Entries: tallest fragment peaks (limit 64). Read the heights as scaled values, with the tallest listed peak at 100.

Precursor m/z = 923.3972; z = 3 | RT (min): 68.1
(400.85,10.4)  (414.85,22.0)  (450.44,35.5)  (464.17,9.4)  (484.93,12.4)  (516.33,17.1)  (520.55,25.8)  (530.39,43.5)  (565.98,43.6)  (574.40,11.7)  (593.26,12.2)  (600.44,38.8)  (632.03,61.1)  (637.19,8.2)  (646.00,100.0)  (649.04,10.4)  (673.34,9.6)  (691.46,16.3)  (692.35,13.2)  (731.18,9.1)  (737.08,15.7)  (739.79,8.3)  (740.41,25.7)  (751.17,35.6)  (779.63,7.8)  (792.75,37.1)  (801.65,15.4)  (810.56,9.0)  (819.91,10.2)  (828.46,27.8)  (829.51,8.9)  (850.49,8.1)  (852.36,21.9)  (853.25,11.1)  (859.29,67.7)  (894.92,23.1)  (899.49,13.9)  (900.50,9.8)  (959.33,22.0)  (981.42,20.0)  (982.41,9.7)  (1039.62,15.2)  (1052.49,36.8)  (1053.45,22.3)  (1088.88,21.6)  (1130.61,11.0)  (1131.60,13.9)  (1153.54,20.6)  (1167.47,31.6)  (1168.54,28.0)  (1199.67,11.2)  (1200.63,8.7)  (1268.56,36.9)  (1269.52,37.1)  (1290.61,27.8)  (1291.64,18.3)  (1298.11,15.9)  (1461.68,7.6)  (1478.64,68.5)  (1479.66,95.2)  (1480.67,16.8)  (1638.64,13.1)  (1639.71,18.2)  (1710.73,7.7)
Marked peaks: 414.85 b5^2; 450.44 b6^2; 464.17 y3; 530.39 b7^2; 565.98 b8^2; 593.26 y4; 646.00 b9^2; 673.34 b4-H2O; 691.46 y11^2 or b4; 692.35 y5; 739.79 y12^2; 751.17 b11^2; 801.65 b12^2; 819.91 y13^2; 828.46 b5; 829.51 b5 M+1; 852.36 y6; 853.25 y6 M+1; 859.29 b13^2; 899.49 b6; 900.50 b6 M+1; 959.33 b15^2; 981.42 y7; 982.41 y7 M+1; 1039.62 y17^2; 1052.49 y8; 1053.45 y8 M+1; 1088.88 b17^2; 1130.61 b8; 1167.47 y9; 1168.54 y9 M+1; 1268.56 y10; 1269.52 y10 M+1; 1290.61 b9; 1291.64 b9 M+1; 1461.68 y12-NH3; 1478.64 y12; 1638.64 y13
ID: (+229.16)-C(+57.02)LSTHAC(+57.02)AC(+57.02)PLTDAEC(+57.02)VEC(+57.02)ER, probability 99%
Elemental formula: C106[13C]4H179N32[15N]O40S5 | Precursor mass error: +0.1 ppm | Intensity explained: 64% | Protein match: Zinc finger protein 330 (ZNF330, Q9Y3S2) | Position in protein: 114-134 | Measured neutral mass: 2767.170 Da

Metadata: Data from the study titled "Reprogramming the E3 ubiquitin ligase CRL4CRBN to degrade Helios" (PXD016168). The sample is from Homo sapiens. Recorded for this sample: run type: fraction series; strain: Jurkat; material: cells; health: T-cell acute lymphoblastic leukemia cell line; time: 4 hours; tmt channels: vehicle (DMSO) x3, ALV1 1 µM, ALV2 1 µM; fraction: 24. Digested with trypsin. Instrument and fragmentation method: Orbitrap Fusion Lumos, CID. Low-resolution MS/MS; allow 0.5 m/z on fragment masses.